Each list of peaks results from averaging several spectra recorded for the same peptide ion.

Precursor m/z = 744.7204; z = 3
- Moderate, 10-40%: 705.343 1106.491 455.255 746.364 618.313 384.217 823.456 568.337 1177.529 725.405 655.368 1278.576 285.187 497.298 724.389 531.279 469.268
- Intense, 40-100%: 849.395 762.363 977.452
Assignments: 531.279 = y4; 618.313 = y5; 705.343 = y6; 762.363 = y7; 849.395 = y8; 977.452 = y9; 1106.491 = y10; 1177.529 = y11; 1278.576 = y12; 384.217 = b5; 455.255 = b6; 568.337 = b7; 655.368 = b8; 724.389 = b9-18; 823.456 = b10-18
Interpretation: AAAVAALSSVLTAEQSGSSENLR (very high)
Elemental formula: C92H158N28O36; Backbone bonds with an ion: 13 of 22; Order not shown by the fragments: A1-A5, S9-L11, E20-R23

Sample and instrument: The sample was prepared from Zea mays. Fragmentation mode: CID.